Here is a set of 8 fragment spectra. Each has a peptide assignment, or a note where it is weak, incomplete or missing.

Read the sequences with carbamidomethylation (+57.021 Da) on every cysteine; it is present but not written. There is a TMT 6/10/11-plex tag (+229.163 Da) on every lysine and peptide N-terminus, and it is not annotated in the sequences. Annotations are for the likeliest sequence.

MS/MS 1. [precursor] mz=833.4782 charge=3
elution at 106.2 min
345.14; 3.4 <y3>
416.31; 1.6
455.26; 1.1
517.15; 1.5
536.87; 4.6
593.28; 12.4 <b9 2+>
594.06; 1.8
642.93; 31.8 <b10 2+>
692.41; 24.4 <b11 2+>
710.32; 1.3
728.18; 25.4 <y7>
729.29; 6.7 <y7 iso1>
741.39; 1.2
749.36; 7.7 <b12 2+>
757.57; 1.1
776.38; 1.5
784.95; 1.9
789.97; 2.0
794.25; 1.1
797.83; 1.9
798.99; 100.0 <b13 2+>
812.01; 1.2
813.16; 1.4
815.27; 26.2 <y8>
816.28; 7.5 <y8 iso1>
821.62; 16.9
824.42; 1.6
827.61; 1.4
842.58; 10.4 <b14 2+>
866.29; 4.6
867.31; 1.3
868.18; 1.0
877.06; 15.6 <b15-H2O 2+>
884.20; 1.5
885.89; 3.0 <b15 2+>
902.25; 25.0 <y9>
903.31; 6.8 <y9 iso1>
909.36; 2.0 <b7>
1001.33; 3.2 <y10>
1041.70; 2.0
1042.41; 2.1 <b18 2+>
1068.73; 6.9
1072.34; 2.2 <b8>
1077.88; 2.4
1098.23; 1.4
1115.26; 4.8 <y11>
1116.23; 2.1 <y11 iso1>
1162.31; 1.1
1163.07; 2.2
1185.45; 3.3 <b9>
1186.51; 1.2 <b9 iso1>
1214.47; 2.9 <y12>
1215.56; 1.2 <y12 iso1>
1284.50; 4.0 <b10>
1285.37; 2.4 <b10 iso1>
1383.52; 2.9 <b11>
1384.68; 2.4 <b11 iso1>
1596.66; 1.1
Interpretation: ILGPLADYLVVNVSSPNTAGLR, 99%
PTMs: only the fixed ones
Calculated mass: 2497.4107 Da
Residues the ladder does not order: I1-D7, P16-T18, G20-R22

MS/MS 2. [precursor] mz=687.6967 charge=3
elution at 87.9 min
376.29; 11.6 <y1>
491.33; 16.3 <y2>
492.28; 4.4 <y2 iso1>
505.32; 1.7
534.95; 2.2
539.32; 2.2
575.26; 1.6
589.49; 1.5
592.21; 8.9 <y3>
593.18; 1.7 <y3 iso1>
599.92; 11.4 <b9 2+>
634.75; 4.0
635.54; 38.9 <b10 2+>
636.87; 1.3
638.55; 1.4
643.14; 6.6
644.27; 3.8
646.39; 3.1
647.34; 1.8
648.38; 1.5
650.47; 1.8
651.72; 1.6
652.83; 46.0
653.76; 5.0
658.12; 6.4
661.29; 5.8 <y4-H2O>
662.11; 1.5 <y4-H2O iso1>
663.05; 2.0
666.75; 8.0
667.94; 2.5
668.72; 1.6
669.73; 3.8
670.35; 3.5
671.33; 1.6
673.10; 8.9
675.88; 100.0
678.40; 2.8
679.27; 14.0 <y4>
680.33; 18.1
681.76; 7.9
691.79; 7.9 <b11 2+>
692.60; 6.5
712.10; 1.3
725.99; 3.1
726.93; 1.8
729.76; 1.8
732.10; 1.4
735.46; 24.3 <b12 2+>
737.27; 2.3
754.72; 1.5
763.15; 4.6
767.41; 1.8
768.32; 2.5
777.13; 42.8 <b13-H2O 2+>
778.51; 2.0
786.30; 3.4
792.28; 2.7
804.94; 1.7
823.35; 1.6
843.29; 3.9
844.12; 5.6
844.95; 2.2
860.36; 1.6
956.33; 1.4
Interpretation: EGQDPAELEALSTDK, 90%
PTMs: only the fixed ones
Calculated mass: 2060.0679 Da
Residues the ladder does not order: E1-E9

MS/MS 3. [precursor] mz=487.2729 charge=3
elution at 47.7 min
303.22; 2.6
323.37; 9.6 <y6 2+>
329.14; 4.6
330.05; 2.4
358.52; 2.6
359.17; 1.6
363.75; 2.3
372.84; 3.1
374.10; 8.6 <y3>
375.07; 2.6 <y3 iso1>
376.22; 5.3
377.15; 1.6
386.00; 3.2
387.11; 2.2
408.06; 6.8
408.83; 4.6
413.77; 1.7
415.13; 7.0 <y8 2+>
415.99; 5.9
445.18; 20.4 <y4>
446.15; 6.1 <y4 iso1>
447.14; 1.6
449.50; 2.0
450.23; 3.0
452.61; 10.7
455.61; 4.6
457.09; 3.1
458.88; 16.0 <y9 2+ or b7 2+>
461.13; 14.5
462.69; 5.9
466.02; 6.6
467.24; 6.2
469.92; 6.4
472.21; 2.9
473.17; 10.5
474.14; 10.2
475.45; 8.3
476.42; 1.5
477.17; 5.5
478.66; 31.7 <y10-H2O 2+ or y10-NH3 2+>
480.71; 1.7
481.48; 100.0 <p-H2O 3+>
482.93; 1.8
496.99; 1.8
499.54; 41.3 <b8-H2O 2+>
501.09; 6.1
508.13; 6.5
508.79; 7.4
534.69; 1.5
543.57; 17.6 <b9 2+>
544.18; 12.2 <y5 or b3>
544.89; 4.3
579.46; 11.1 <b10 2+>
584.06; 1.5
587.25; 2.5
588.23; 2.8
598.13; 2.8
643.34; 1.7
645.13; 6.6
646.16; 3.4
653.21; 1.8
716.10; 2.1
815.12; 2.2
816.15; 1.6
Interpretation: EQGSLATVAAQR, 99%
PTMs: only the fixed ones
Calculated mass: 1458.7993 Da
Residues the ladder does not order: E1-S4, L5-A6, T7-V8, Q11-R12

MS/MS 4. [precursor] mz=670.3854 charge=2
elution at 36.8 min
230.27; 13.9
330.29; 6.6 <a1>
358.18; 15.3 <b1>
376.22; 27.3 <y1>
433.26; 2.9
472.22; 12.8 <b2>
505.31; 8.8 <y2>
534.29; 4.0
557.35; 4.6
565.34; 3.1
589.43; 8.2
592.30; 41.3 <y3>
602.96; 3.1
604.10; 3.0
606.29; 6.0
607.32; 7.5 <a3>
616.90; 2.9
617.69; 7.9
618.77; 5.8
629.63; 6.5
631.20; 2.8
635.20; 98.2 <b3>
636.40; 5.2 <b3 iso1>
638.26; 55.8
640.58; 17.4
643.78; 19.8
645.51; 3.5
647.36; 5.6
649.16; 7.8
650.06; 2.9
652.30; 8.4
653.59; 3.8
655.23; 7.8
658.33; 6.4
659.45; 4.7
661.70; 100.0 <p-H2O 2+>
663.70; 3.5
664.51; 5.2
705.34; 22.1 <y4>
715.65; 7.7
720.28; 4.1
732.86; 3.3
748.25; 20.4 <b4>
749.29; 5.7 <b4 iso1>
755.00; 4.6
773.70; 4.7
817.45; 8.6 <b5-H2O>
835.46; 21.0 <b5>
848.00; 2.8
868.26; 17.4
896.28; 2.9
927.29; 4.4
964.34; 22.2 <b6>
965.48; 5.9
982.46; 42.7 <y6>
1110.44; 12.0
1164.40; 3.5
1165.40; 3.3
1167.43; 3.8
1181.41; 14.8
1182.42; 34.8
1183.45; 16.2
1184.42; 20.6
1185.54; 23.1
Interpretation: QNYLSEK, 99%
PTMs: only the fixed ones
Calculated mass: 1338.7549 Da
Residues the ladder does not order: none

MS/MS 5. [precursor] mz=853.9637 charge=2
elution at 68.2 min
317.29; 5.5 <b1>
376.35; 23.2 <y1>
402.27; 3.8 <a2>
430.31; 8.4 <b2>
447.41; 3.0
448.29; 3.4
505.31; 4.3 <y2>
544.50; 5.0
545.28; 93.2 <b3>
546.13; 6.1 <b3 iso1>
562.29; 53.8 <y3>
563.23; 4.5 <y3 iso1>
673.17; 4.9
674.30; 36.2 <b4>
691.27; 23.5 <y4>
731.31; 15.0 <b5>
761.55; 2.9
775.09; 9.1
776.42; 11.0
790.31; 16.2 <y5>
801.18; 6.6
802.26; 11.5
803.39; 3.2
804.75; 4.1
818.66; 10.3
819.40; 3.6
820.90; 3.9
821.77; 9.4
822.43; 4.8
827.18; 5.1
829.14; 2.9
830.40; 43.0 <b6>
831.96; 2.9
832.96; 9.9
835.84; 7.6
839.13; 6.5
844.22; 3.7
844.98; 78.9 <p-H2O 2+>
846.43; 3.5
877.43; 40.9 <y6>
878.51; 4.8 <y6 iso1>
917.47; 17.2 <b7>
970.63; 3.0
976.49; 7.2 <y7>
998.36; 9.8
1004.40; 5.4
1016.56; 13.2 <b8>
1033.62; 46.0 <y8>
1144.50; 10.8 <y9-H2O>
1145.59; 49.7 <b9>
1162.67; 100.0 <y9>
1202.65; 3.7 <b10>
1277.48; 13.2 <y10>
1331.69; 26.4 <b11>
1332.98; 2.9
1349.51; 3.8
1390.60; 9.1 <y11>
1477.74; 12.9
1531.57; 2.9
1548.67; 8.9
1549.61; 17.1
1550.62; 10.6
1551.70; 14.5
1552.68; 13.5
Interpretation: SLDEGVSVEGEK, 99%
PTMs: only the fixed ones
Calculated mass: 1705.9140 Da
Residues the ladder does not order: none

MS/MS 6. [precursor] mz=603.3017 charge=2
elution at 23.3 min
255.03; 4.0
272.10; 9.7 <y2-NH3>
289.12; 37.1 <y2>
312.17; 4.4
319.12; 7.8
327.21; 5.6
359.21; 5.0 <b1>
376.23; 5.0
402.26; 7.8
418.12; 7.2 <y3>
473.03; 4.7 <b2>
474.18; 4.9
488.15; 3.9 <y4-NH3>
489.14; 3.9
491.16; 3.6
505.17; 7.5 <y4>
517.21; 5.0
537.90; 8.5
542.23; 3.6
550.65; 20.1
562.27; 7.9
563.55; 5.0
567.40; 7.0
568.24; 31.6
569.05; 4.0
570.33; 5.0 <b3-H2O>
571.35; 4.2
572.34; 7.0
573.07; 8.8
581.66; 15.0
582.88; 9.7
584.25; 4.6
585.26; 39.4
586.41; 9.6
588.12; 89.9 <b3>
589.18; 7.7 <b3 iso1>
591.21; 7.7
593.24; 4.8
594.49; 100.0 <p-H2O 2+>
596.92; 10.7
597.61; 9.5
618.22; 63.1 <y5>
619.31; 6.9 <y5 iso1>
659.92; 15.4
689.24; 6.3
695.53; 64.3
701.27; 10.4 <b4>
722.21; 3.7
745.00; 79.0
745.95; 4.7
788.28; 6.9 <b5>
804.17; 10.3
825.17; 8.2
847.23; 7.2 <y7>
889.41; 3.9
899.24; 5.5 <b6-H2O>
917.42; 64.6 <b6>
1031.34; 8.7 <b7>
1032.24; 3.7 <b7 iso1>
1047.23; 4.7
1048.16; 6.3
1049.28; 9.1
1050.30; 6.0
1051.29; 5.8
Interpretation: ENDISENR, 99%
PTMs: only the fixed ones
Calculated mass: 1204.5887 Da
Residues the ladder does not order: none

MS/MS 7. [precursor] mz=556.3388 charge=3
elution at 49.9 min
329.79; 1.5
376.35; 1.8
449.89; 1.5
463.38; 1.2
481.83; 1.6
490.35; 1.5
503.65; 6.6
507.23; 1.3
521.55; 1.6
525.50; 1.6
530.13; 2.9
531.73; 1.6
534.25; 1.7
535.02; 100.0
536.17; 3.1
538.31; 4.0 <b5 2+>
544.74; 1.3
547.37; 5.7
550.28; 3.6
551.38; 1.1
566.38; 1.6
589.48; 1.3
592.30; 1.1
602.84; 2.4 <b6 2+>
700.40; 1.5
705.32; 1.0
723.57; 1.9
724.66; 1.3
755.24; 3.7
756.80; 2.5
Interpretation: KVM[Oxidation]ELESK, 90%
PTMs: oxidation on M3
Calculated mass: 1665.9944 Da
Residues the ladder does not order: K1-L5, S7-K8

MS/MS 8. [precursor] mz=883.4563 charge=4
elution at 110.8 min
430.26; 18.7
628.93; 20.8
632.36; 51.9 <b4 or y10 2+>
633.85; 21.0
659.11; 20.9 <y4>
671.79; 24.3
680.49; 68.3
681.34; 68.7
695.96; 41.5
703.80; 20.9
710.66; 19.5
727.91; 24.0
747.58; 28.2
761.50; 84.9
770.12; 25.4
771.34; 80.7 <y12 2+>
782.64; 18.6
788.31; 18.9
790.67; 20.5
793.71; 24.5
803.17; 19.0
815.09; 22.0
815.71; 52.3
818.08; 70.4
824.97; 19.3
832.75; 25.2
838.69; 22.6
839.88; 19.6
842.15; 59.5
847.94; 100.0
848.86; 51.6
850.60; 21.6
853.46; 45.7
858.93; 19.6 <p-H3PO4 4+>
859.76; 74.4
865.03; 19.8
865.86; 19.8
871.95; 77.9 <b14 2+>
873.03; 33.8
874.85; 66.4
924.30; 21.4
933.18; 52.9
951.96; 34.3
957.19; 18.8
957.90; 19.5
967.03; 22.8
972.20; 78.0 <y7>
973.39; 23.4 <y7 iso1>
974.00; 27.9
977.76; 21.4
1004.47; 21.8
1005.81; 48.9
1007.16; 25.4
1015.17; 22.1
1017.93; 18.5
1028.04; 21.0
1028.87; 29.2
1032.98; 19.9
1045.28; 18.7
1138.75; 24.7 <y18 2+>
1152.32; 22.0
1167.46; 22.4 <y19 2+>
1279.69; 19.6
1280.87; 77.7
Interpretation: FLAAVQLPEGFNLLCST[Phospho]PPPPPDTGPEK, 50%; else FLAAVQLPEGFNLLCSTPPPPPDT[Phospho]GPEK, 25%; else FLAAVQLPEGFNLLCS[Phospho]TPPPPPDTGPEK, 15%

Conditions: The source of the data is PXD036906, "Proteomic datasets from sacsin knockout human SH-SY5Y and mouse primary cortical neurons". Taxonomy: Mus musculus. Digestion enzyme: trypsin. Precursor fragmentation: CID. Fragment tolerance: 0.5 m/z.